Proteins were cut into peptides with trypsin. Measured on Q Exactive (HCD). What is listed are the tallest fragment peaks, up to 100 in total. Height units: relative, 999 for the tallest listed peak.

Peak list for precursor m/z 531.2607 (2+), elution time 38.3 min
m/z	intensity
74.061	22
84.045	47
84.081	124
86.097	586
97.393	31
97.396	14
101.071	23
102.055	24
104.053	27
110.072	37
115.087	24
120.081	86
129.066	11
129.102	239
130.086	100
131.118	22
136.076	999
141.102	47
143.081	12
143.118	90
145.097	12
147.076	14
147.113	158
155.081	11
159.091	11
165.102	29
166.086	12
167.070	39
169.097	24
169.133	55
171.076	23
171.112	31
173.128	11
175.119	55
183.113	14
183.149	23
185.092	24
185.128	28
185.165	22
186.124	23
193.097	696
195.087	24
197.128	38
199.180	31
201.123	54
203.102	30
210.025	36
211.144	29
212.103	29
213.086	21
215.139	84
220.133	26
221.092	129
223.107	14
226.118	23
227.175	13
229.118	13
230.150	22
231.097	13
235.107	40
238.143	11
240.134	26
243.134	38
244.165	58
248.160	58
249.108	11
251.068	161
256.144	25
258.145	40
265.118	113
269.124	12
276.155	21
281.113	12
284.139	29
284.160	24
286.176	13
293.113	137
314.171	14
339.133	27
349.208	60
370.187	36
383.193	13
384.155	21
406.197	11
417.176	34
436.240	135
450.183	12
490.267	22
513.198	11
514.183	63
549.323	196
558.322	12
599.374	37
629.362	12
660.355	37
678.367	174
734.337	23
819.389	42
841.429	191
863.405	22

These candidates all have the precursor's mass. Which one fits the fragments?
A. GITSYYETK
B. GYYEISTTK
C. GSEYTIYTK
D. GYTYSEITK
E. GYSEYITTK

B fits best.

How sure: firm
Marked peaks: {"y1": 147.113, "y2": 248.160, "y3": 349.208, "y4": 436.240, "y5": 549.323, "y6": 678.367, "y7": 841.429, "b2": 221.092, "b3": 384.155, "b4": 513.198, "y1-H2O": 129.102, "y1-NH3": 130.086, "y2-H2O": 230.150, "y6-H2O": 660.355, "a2": 193.097, "int IS-CO": 173.128, "int IS-H2O": 183.113, "int TT-H2O": 185.092, "int IS": 201.123, "int TT": 203.102, "int EI-CO": 215.139, "int EI": 243.134, "int YE-CO": 265.118, "int YE": 293.113, "int YEI": 406.197, "imm T": 74.061, "imm E-H2O": 84.045, "imm K-NH3": 84.081, "imm L/I": 86.097, "imm E": 102.055, "imm Y": 136.076}